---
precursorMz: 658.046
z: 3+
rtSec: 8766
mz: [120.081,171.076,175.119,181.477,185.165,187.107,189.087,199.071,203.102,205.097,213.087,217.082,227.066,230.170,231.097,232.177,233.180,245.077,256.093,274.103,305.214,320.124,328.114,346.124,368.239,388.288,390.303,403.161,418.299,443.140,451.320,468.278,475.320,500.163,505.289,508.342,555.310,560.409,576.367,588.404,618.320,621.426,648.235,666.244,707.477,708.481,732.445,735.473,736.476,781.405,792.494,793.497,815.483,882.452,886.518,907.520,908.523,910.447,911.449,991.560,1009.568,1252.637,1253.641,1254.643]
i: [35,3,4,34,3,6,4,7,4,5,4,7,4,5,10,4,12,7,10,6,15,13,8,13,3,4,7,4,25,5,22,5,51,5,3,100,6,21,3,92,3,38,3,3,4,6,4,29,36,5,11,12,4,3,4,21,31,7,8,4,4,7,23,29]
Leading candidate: (+304.21)-LGIFGDTEDVLGK(+304.21)
Certainty: 99%
Molecular formula: C77[13C]14H148N16[15N]4O27
Calculated mass: 1971.1174 Da
Matched intensity: 66%
Bond coverage: 10 of 12
Protein: Sarcoplasmic/endoplasmic reticulum calcium ATPase 3 (Atp2a3, Q64518)
Residues: 639-651
Measured neutral mass: 1971.116 Da
Residues whose order the peaks leave open: T7-D9
What each peak is: 508.342 y2, 588.404 b3, 475.320 b2, 621.426 y3, 120.081 F immonium, 735.473 b4, 418.299 b1, 451.320 y1, 907.520 b6, 560.409 a3, 305.214 cleaved tag, 346.124 internal DTE, 320.124 internal FGD, 792.494 b5, 256.093 internal GDT-H2O, 231.097 internal TE, 328.114 internal DTE-H2O, 217.082 internal DT, 245.077 internal ED, 390.303 a1, 199.071 internal DT-H2O, 1252.637 b9, 274.103 internal GDT, 205.097 internal FG, 707.477 a4, 203.102 internal TE-CO, 213.087 internal TE-H2O, 189.087 internal DT-CO, 227.066 internal ED-H2O

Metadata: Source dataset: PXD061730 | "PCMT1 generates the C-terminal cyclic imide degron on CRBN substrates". Species listed for the study: Homo sapiens and Mus musculus. Sample conditions: run type: fraction series; material: hippocampus; tmt channels: wild type and Crbn knockout mice (4 each); fraction: 14. Digestion: trypsin. The instrument in this experiment was Orbitrap Eclipse; ions were fragmented by HCD.